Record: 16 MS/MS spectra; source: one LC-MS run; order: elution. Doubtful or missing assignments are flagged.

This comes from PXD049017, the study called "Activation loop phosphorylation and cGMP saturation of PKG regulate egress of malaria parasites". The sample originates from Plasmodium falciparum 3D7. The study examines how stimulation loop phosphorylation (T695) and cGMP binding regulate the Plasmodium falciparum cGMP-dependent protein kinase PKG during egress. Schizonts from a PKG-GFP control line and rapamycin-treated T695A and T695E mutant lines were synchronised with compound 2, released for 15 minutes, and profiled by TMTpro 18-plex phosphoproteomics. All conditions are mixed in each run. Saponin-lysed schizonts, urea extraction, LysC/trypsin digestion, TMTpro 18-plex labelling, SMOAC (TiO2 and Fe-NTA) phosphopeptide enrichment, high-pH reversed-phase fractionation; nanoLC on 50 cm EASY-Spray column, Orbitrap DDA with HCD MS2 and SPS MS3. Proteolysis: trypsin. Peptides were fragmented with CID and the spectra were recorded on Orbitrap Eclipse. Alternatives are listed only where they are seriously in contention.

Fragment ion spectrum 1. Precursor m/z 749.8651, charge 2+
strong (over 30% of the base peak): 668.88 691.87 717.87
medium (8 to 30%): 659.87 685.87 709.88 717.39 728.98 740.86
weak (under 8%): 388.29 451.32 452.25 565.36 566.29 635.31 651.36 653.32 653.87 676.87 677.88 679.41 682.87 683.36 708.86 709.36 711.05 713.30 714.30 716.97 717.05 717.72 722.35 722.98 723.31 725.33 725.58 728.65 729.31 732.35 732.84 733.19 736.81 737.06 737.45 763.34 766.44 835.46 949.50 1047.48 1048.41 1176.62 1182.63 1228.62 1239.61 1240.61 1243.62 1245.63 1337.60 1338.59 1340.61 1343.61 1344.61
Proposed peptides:
- (+304.21)-M(+15.99)NSS(+79.97)NNK(+304.21) (about even)
- (+304.21)-M(+15.99)NS(+79.97)SNNK(+304.21) (about even)
Assignments (top candidate): 451.32 [y(1) +K(+304.21)] | 565.36 [y(2) +N] | 679.41 [y(3) +N] | 1047.48 [y(6) +NSS(+79.97)] | 452.25 [b(1) +(+304.21)-M(+15.99)] | 566.29 [b(2) +N] | 653.32 [b(3) +S] | 1048.41 [b(6) +S(+79.97)NN] | 835.46 [y(5)-H3PO4] | 949.50 [y(6)-H3PO4] | 635.31 [b(3)-H2O] | 722.35 [b(4)-H3PO4] | 717.87 [parent-CH4SO^2] | 740.86 [parent-H2O^2]

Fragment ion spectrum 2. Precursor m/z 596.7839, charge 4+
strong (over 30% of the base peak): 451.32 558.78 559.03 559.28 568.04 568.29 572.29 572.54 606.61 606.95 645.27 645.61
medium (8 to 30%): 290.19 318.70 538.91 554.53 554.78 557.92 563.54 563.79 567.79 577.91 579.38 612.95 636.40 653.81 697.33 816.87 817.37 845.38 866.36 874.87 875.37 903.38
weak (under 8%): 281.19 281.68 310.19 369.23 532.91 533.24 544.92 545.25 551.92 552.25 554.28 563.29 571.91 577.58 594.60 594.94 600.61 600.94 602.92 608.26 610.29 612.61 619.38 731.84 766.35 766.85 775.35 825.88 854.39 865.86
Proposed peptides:
- (+304.21)-RHDNYNDSSS(+79.97)STGQK(+304.21) (more likely than not)
- (+304.21)-RHDNYNDSSSS(+79.97)TGQK(+304.21) (less likely)
- (+304.21)-RHDNYNDSS(+79.97)SSTGQK(+304.21) (less likely)
Assignments (top candidate): 451.32 [y(1) +K(+304.21)] | 579.38 [y(2) +Q] | 290.19 [y(2)^2] | 636.40 [y(3) +G] | 318.70 [y(3)^2] | 369.23 [y(4)^2 +T] | 610.29 [b(7)^2] | 653.81 [b(8)^2 +S] | 697.33 [b(9)^2 +S] | 874.87 [b(12)^2 +S(+79.97)ST] | 903.38 [b(13)^2 +G] | 645.27 [b(14)^3 +Q] | 281.68 [y(2)-NH3^2] | 619.38 [y(3)-NH3] | 310.19 [y(3)-NH3^2] | 731.84 [b(10)-H3PO4^2] | 775.35 [b(11)-H3PO4^2] | 825.88 [b(12)-H3PO4^2] | 865.86 [b(12)-H2O^2] | 854.39 [b(13)-H3PO4^2] | 572.29 [parent-H3PO4^4] | 572.54 [parent-H3PO4^4 iso1] | 645.61 [b(14)^3 iso1] | 866.36 [b(12)-H2O^2 iso1] | 875.37 [b(12)^2 iso1]

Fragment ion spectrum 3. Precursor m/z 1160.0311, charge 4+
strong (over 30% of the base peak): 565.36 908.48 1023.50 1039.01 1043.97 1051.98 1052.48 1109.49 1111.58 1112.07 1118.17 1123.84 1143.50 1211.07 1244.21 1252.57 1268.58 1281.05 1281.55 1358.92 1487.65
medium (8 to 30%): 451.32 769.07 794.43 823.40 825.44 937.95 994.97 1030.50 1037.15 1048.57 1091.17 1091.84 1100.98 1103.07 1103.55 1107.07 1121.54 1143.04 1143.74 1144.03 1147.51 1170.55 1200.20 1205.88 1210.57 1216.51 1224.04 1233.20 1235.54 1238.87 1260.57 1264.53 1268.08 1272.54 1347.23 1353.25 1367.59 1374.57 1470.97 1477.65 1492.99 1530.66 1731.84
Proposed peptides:
- (+304.21)-ERGTQQQNNNGNNNNDDNNDNK(+304.21)YDNDDNNDNK(+304.21) (highly likely)
Formula: C163[13C]21H285N57[15N]6O77 | Explained intensity: 47%
Assignments: 451.32 [y(1) +K(+304.21)] | 565.36 [y(2) +N] | 794.43 [y(4) +ND] | 908.48 [y(5) +N] | 1023.50 [y(6) +D] | 1252.57 [y(8) +ND] | 1367.59 [y(9) +D] | 1530.66 [y(10) +Y] | 1039.01 [y(12)^2 +NK(+304.21)] | 1210.57 [y(15)^2 +NND] | 1268.08 [y(16)^2 +D] | 823.40 [b(12)^2] | 1051.98 [b(16)^2] | 1109.49 [b(17)^2 +D] | 1281.05 [b(20)^2 +NND] | 1235.54 [y(8)-NH3] | 1030.50 [y(12)-NH3^2] | 1487.65 [y(20)-H2O^2] | 1100.98 [b(17)-NH3^2] | 1272.54 [b(20)-NH3^2] | 825.44 [internal-DNK(+304.21)Y] | 1052.48 [b(16)^2 iso1] | 1211.07 [y(15)^2 iso1] | 1268.58 [y(16)^2 iso1] | 1281.55 [b(20)^2 iso1]

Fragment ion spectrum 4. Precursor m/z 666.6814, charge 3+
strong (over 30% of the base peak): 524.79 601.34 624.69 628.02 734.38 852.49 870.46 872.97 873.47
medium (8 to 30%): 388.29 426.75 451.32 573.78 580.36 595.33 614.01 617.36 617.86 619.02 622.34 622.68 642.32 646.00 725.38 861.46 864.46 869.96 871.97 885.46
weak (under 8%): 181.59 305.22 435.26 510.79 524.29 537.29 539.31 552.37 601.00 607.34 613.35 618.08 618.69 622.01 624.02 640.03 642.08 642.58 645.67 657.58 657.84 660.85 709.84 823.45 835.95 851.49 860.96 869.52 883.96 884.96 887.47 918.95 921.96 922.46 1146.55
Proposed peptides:
- (+304.21)-IRYDS(+79.97)RNEEK(+304.21) (highly likely)
Formula: C70[13C]14H139N20[15N]4O29P | Explained intensity: 27%
Assignments: 451.32 [y(1) +K(+304.21)] | 580.36 [y(2) +E] | 823.45 [y(4) +NE] | 1146.55 [y(6) +S(+79.97)R] | 573.78 [y(6)^2] | 852.49 [b(4)] | 426.75 [b(4)^2] | 709.84 [b(8)^2] | 524.79 [y(6)-H3PO4^2] | 539.31 [b(6)-H3PO4^2] | 660.85 [b(8)-H3PO4^2] | 725.38 [b(9)-H3PO4^2] | 305.22 [cleaved tag]

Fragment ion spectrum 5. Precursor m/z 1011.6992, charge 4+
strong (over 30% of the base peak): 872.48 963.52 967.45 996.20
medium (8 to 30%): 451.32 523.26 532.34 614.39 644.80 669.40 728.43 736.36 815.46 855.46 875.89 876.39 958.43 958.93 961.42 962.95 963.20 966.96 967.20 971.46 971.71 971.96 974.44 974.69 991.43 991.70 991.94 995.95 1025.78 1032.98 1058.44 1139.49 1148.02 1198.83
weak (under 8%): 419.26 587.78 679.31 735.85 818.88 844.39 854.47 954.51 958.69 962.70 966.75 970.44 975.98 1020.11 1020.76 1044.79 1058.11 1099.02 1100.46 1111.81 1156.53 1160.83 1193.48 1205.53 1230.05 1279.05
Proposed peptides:
- (+304.21)-NIHM(+15.99)NDENSLM(+15.99)DNDGERNNS(+79.97)NNNIGSNYK(+304.21) (about even)
- (+304.21)-NIHM(+15.99)NDENS(+79.97)LM(+15.99)DNDGERNNSNNNIGSNYK(+304.21) (less likely)
Assignments (top candidate): 451.32 [y(1) +K(+304.21)] | 614.39 [y(2) +Y] | 728.43 [y(3) +N] | 815.46 [y(4) +S] | 872.48 [y(5) +G] | 1032.98 [y(15)^2] | 419.26 [b(1) +(+304.21)-N] | 532.34 [b(2) +I] | 669.40 [b(3) +H] | 523.26 [b(6)^2 +M(+15.99)ND] | 587.78 [b(7)^2 +E] | 644.80 [b(8)^2 +N] | 875.89 [b(12)^2] | 1058.11 [b(24)^3] | 854.47 [y(5)-H2O] | 855.46 [y(5)-NH3] | 995.95 [y(14)-NH3^2] | 1156.53 [b(7)-H2O] | 679.31 [b(9)-H2O^2] | 735.85 [b(10)-H2O^2] | 736.36 [b(10)-H2O^2 iso1] | 876.39 [b(12)^2 iso1] | 1058.44 [b(24)^3 iso1]

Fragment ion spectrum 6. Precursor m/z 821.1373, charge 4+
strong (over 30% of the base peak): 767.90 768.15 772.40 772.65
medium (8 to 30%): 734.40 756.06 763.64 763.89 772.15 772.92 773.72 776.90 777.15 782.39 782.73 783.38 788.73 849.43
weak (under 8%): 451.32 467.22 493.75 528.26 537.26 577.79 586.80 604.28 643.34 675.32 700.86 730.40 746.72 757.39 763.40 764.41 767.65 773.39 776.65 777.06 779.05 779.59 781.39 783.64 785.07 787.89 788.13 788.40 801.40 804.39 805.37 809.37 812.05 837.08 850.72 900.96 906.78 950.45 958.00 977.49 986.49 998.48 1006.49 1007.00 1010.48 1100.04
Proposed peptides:
- (+304.21)-NISDDHSVLNNNS(+79.97)K(+304.21)NS(+79.97)VAHYER (more likely than not)
- (+304.21)-NISDDHS(+79.97)VLNNNSK(+304.21)NS(+79.97)VAHYER (less likely)
- (+304.21)-NISDDHS(+79.97)VLNNNS(+79.97)K(+304.21)NSVAHYER (less likely)
Assignments (top candidate): 467.22 [y(3) +YER] | 604.28 [y(4) +H] | 675.32 [y(5) +A] | 734.40 [b(4)] | 849.43 [b(5) +D] | 986.49 [b(6) +H] | 493.75 [b(6)^2] | 537.26 [b(7)^2 +S] | 586.80 [b(8)^2 +V] | 643.34 [b(9)^2 +L] | 757.39 [b(11)^2 +NN] | 1006.49 [y(14)-H3PO4^2] | 528.26 [b(7)-H2O^2] | 577.79 [b(8)-H2O^2] | 1007.00 [y(14)-H3PO4^2 iso1]

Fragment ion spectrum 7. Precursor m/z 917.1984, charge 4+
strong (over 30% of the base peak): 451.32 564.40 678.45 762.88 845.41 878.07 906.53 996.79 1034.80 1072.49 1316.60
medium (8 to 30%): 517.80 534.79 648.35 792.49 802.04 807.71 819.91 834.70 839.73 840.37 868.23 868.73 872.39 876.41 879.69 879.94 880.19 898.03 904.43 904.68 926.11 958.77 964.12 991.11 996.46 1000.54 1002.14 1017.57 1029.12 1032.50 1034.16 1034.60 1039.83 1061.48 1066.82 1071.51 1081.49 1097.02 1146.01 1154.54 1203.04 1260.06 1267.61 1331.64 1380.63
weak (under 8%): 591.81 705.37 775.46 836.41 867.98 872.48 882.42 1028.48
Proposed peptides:
- (+304.21)-NRNNQHNLNDNES(+79.97)NLENNIQNNNIK(+304.21) (almost certain)
Formula: C133[13C]14H240N47[15N]4O56P | Explained intensity: 61%
Assignments: 451.32 [y(1) +K(+304.21)] | 564.40 [y(2) +I] | 678.45 [y(3) +N] | 792.49 [y(4) +N] | 906.53 [y(5) +N] | 1034.60 [y(6) +Q] | 517.80 [y(6)^2] | 1071.51 [y(15)^2] | 534.79 [b(6)^2] | 591.81 [b(7)^2 +N] | 648.35 [b(8)^2 +L] | 705.37 [b(9)^2 +N] | 762.88 [b(10)^2 +D] | 819.91 [b(11)^2 +N] | 1081.49 [b(15)^2] | 1146.01 [b(16)^2 +E] | 1203.04 [b(17)^2 +N] | 1260.06 [b(18)^2 +N] | 840.37 [b(18)^3] | 1316.60 [b(19)^2 +I] | 878.07 [b(19)^3] | 1380.63 [b(20)^2 +Q] | 958.77 [b(21)^3 +N] | 996.79 [b(22)^3 +N] | 1034.80 [b(23)^3 +N] | 1072.49 [b(24)^3 +I] | 775.46 [y(4)-NH3] | 1017.57 [y(6)-NH3] | 1032.50 [b(15)-H3PO4^2] | 1097.02 [b(16)-H3PO4^2] | 1267.61 [b(19)-H3PO4^2] | 1331.64 [b(20)-H3PO4^2]

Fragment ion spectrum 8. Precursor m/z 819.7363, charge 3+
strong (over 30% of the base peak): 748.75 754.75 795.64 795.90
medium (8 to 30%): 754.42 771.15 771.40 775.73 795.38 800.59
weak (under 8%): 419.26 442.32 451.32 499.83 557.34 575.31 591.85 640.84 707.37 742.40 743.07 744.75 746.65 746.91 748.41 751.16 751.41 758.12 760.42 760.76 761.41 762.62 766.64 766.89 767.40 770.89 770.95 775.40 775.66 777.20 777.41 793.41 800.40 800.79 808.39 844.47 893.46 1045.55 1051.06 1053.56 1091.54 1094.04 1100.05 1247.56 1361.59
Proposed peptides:
- (+304.21)-NS(+79.97)SYNNLS(+79.97)DDK(+304.21)K(+304.21) (about even)
- (+304.21)-NSS(+79.97)YNNLS(+79.97)DDK(+304.21)K(+304.21) (less likely)
- (+304.21)-NSSY(+79.97)NNLS(+79.97)DDK(+304.21)K(+304.21) (less likely)
Assignments (top candidate): 451.32 [y(1) +K(+304.21)] | 442.32 [y(2)^2 +K(+304.21)] | 499.83 [y(3)^2 +D] | 557.34 [y(4)^2 +D] | 640.84 [y(5)^2 +S(+79.97)] | 419.26 [b(1) +(+304.21)-N] | 591.85 [y(5)-H3PO4^2] | 575.31 [b(3)-H3PO4]

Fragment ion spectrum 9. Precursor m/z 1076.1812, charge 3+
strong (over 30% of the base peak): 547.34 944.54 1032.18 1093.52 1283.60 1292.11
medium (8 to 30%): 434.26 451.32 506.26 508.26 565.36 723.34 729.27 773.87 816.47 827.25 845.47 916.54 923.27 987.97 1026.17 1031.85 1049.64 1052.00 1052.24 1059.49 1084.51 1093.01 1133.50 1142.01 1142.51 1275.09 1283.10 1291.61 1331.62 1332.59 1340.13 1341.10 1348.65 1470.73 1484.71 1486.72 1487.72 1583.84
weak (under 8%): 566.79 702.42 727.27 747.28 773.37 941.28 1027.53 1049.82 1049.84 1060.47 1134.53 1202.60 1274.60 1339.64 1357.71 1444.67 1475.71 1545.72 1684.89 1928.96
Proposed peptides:
- (+304.21)-EIPSNVPNSNNLTNES(+79.97)SNDNHNK(+304.21) (more likely than not)
- (+304.21)-EIPSNVPNSNNLTNESS(+79.97)NDNHNK(+304.21) (less likely)
- (+304.21)-EIPSNVPNSNNLT(+79.97)NESSNDNHNK(+304.21) (less likely)
Assignments (top candidate): 451.32 [y(1) +K(+304.21)] | 565.36 [y(2) +N] | 702.42 [y(3) +H] | 816.47 [y(4) +N] | 566.79 [y(7)^2 +SND] | 1142.01 [y(17)^2] | 434.26 [b(1) +(+304.21)-E] | 547.34 [b(2) +I] | 845.47 [b(5) +PSN] | 944.54 [b(6) +V] | 1583.84 [b(12)] | 1684.89 [b(13) +T] | 1027.53 [y(6)-H2O] | 1444.67 [y(10)-H3PO4] | 1545.72 [y(11)-H3PO4] | 773.37 [y(11)-H3PO4^2] | 1093.01 [y(17)-H3PO4^2] | 1133.50 [y(17)-NH3^2] | 1291.61 [y(21)-H3PO4^2] | 916.54 [a(6)] | 773.87 [y(11)-H3PO4^2 iso1] | 1093.52 [y(17)-H3PO4^2 iso1] | 1142.51 [y(17)^2 iso1]

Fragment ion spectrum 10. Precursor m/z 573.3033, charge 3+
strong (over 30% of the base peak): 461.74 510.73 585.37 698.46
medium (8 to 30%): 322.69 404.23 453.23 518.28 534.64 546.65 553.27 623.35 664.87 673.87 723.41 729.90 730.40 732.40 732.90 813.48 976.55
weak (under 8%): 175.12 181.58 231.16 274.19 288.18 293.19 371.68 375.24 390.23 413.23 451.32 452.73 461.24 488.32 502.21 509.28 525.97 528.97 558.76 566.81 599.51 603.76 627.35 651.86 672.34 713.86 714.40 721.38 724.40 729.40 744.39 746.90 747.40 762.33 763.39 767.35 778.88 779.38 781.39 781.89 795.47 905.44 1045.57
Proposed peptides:
- (+304.21)-RNS(+79.97)YDIPITVR (almost certain)
Formula: C66[13C]7H122N19[15N]2O24P | Explained intensity: 65%
Assignments: 175.12 [y(1) +R] | 274.19 [y(2) +V] | 375.24 [y(3) +T] | 488.32 [y(4) +I] | 585.37 [y(5) +P] | 293.19 [y(5)^2] | 698.46 [y(6) +I] | 813.48 [y(7) +D] | 976.55 [y(8) +Y] | 231.16 [b(1)^2 +(+304.21)-R] | 288.18 [b(2)^2 +N] | 371.68 [b(3)^2 +S(+79.97)] | 510.73 [b(5)^2 +YD] | 672.34 [b(8)^2 +IPI] | 795.47 [y(7)-H2O] | 1045.57 [y(9)-H3PO4] | 322.69 [b(3)-H3PO4^2] | 404.23 [b(4)-H3PO4^2] | 461.74 [b(5)-H3PO4^2] | 502.21 [b(5)-NH3^2] | 518.28 [b(6)-H3PO4^2] | 558.76 [b(6)-NH3^2] | 566.81 [b(7)-H3PO4^2] | 623.35 [b(8)-H3PO4^2] | 673.87 [b(9)-H3PO4^2] | 713.86 [b(9)-H2O^2] | 723.41 [b(10)-H3PO4^2] | 763.39 [b(10)-H2O^2]

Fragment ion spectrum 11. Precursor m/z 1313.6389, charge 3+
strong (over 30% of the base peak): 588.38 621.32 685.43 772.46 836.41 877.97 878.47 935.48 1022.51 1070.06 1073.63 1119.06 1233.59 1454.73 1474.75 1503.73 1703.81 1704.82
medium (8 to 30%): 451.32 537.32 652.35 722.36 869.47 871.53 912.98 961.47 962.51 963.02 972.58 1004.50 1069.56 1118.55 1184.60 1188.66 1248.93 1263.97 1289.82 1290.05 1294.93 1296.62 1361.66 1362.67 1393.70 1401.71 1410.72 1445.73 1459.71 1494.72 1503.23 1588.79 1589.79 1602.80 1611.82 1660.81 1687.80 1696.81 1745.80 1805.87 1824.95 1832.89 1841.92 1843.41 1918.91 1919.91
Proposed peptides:
- (+304.21)-SNDTNVSPNQINDTNVS(+79.97)PNQINDTTVSPHK(+304.21) (almost certain)
Formula: C148[13C]14H263N44[15N]4O63P | Explained intensity: 66%
Assignments: 451.32 [y(1) +K(+304.21)] | 588.38 [y(2) +H] | 685.43 [y(3) +P] | 772.46 [y(4) +S] | 871.53 [y(5) +V] | 972.58 [y(6) +T] | 1073.63 [y(7) +T] | 537.32 [y(7)^2] | 1188.66 [y(8) +D] | 877.97 [y(13)^2] | 961.47 [y(14)^2 +S(+79.97)] | 1118.55 [y(17)^2 +TNV] | 621.32 [b(3) +(+304.21)-SND] | 722.36 [b(4) +T] | 836.41 [b(5) +N] | 935.48 [b(6) +V] | 1022.51 [b(7) +S] | 1233.59 [b(9) +PN] | 1361.66 [b(10) +Q] | 1474.75 [b(11) +I] | 1588.79 [b(12) +N] | 1703.81 [b(13) +D] | 1918.91 [b(15) +TN] | 1069.56 [y(17)-H3PO4^2] | 1004.50 [b(7)-H2O] | 878.47 [y(13)^2 iso1] | 1119.06 [y(17)^2 iso1] | 1362.67 [b(10) iso1] | 1589.79 [b(12) iso1] | 1704.82 [b(13) iso1] | 1919.91 [b(15) iso1]

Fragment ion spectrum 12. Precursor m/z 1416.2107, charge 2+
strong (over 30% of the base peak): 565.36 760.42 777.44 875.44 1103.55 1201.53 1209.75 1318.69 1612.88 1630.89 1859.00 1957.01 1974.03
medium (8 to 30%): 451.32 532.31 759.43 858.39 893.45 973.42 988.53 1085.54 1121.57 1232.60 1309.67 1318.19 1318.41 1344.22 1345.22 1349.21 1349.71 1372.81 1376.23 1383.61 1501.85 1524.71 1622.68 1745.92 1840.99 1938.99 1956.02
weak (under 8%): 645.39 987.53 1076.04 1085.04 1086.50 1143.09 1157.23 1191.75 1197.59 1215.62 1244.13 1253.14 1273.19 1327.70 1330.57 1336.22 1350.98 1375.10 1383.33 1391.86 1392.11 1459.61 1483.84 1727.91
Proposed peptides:
- (+304.21)-SGT(+79.97)LDDIDEEYK(+304.21)PDNK(+304.21) (highly likely)
- (+304.21)-S(+79.97)GTLDDIDEEYK(+304.21)PDNK(+304.21) (less likely)
Formula: C101[13C]21H195N22[15N]6O45P | Explained intensity: 72%
Assignments (top candidate): 451.32 [y(1) +K(+304.21)] | 565.36 [y(2) +N] | 777.44 [y(4) +PD] | 1209.75 [y(5) +K(+304.21)] | 1372.81 [y(6) +Y] | 1501.85 [y(7) +E] | 1630.89 [y(8) +E] | 1745.92 [y(9) +D] | 1859.00 [y(10) +I] | 1974.03 [y(11) +D] | 987.53 [y(11)^2] | 858.39 [b(5)] | 973.42 [b(6) +D] | 1086.50 [b(7) +I] | 1201.53 [b(8) +D] | 1330.57 [b(9) +E] | 1459.61 [b(10) +E] | 1622.68 [b(11) +Y] | 759.43 [y(4)-H2O] | 1483.84 [y(7)-H2O] | 1612.88 [y(8)-H2O] | 1727.91 [y(9)-H2O] | 1840.99 [y(10)-H2O] | 1956.02 [y(11)-H2O] | 1143.09 [y(14)-H3PO4^2] | 532.31 [b(3)-H3PO4] | 645.39 [b(4)-H3PO4] | 760.42 [b(5)-H3PO4] | 875.44 [b(6)-H3PO4] | 988.53 [b(7)-H3PO4] | 1103.55 [b(8)-H3PO4] | 1232.60 [b(9)-H3PO4] | 1524.71 [b(11)-H3PO4] | 1957.01 [b(12)-H3PO4] | 1085.04 [b(14)-H3PO4^2] | 1085.54 [b(14)-H3PO4^2 iso1]

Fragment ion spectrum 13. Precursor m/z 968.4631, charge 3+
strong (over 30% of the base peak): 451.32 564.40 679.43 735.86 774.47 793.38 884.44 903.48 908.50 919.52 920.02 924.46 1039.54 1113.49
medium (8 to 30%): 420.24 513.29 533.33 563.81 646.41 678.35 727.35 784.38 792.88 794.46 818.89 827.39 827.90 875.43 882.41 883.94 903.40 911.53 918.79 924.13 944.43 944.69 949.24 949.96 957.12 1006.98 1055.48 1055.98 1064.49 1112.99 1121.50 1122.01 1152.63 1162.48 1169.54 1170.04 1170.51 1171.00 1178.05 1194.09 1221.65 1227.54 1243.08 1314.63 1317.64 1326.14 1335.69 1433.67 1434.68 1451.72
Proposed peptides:
- (+304.21)-DIIQHNTNDDNS(+79.97)LMNDDIK(+304.21) (almost certain)
Formula: C105[13C]14H194N29[15N]4O46PS | Explained intensity: 52%
Assignments: 451.32 [y(1) +K(+304.21)] | 564.40 [y(2) +I] | 679.43 [y(3) +D] | 794.46 [y(4) +D] | 908.50 [y(5) +N] | 1039.54 [y(6) +M] | 1152.63 [y(7) +L] | 1433.67 [y(9) +NS(+79.97)] | 420.24 [b(1) +(+304.21)-D] | 533.33 [b(2) +I] | 646.41 [b(3) +I] | 774.47 [b(4) +Q] | 911.53 [b(5) +H] | 513.29 [b(6)^2 +N] | 563.81 [b(7)^2 +T] | 678.35 [b(9)^2 +ND] | 735.86 [b(10)^2 +D] | 792.88 [b(11)^2 +N] | 1221.65 [y(8)-H3PO4] | 1335.69 [y(9)-H3PO4] | 727.35 [b(10)-NH3^2] | 784.38 [b(11)-NH3^2] | 827.39 [b(12)-H3PO4^2] | 883.94 [b(13)-H3PO4^2] | 1121.50 [b(17)-H3PO4^2] | 1178.05 [b(18)-H3PO4^2] | 793.38 [b(11)^2 iso1] | 827.90 [b(12)-H3PO4^2 iso1] | 884.44 [b(13)-H3PO4^2 iso1] | 1122.01 [b(17)-H3PO4^2 iso1] | 1434.68 [y(9) iso1]

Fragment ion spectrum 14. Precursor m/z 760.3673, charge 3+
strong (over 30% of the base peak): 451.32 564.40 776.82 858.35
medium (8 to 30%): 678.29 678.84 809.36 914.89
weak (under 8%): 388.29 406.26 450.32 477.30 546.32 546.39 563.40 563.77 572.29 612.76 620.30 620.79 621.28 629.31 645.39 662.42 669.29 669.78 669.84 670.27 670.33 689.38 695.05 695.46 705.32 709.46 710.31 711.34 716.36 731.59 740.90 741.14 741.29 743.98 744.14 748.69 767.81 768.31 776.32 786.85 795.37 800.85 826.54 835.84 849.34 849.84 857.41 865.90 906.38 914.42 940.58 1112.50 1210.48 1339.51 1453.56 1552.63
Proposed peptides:
- (+304.21)-TAS(+79.97)VNGS(+79.97)EENVYLK(+304.21) (almost certain)
Formula: C80[13C]14H155N19[15N]4O37P2 | Explained intensity: 34%
Assignments: 451.32 [y(1) +K(+304.21)] | 564.40 [y(2) +L] | 826.54 [y(4) +VY] | 940.58 [y(5) +N] | 406.26 [b(1) +(+304.21)-T] | 477.30 [b(2) +A] | 857.41 [b(5) +S(+79.97)VN] | 914.42 [b(6) +G] | 1210.48 [b(8) +S(+79.97)E] | 1339.51 [b(9) +E] | 1453.56 [b(10) +N] | 1552.63 [b(11) +V] | 546.39 [y(2)-H2O] | 709.46 [y(3)-H2O] | 546.32 [b(3)-H3PO4] | 645.39 [b(4)-H3PO4] | 1112.50 [b(8)-H3PO4]

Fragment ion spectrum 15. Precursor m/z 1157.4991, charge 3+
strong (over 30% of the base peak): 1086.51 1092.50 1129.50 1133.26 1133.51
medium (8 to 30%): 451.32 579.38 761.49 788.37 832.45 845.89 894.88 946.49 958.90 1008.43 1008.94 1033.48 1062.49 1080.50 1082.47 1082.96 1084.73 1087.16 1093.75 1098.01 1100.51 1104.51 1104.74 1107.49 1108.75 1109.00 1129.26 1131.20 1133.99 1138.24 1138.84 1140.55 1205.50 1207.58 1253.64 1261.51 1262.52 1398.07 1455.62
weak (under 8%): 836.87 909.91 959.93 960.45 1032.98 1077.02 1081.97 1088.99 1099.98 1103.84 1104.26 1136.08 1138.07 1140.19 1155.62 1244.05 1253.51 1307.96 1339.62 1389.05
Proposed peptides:
- (+304.21)-DESNLNYLHS(+79.97)DDEVFMDNSS(+79.97)DQK(+304.21) (about even)
- (+304.21)-DESNLNYLHS(+79.97)DDEVFMDNS(+79.97)SDQK(+304.21) (less likely)
Assignments (top candidate): 451.32 [y(1) +K(+304.21)] | 579.38 [y(2) +Q] | 1062.49 [y(6)] | 1455.62 [y(9) +FMD] | 1140.55 [b(7)] | 1253.64 [b(8) +L] | 836.87 [b(11)^2 +HS(+79.97)D] | 958.90 [b(13)^2 +DE] | 1008.43 [b(14)^2 +V] | 1081.97 [b(15)^2 +F] | 1389.05 [b(20)^2] | 909.91 [b(13)-H3PO4^2] | 1032.98 [b(15)-H3PO4^2] | 1253.51 [b(18)-NH3^2] | 1008.94 [b(14)^2 iso1] | 1033.48 [b(15)-H3PO4^2 iso1] | 1082.47 [b(15)^2 iso1]

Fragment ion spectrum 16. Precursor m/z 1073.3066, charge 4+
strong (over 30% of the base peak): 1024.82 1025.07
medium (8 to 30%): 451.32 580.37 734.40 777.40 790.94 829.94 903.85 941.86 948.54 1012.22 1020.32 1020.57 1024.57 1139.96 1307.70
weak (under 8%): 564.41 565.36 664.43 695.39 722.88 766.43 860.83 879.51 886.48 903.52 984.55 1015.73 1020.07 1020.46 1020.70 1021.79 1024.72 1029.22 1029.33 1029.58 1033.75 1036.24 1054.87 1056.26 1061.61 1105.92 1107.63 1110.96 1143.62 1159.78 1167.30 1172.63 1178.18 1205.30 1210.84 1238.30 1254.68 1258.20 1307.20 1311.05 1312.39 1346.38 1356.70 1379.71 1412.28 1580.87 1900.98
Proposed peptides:
- (+304.21)-EVEDK(+304.21)EEIPINELK(+304.21)ENQT(+79.97)IS(+79.97)LADEK(+304.21) (highly likely)
Formula: C156[13C]28H307N35[15N]8O67P2 | Explained intensity: 21%
Assignments: 451.32 [y(1) +K(+304.21)] | 580.37 [y(2) +E] | 695.39 [y(3) +D] | 766.43 [y(4) +A] | 879.51 [y(5) +L] | 777.40 [b(4)] | 734.40 [b(7)^2 +K(+304.21)EE] | 1580.87 [b(8) +I] | 790.94 [b(8)^2] | 903.52 [b(15)^3] | 948.54 [y(6)-H3PO4] | 1061.61 [y(7)-H3PO4] | 903.85 [b(15)^3 iso1]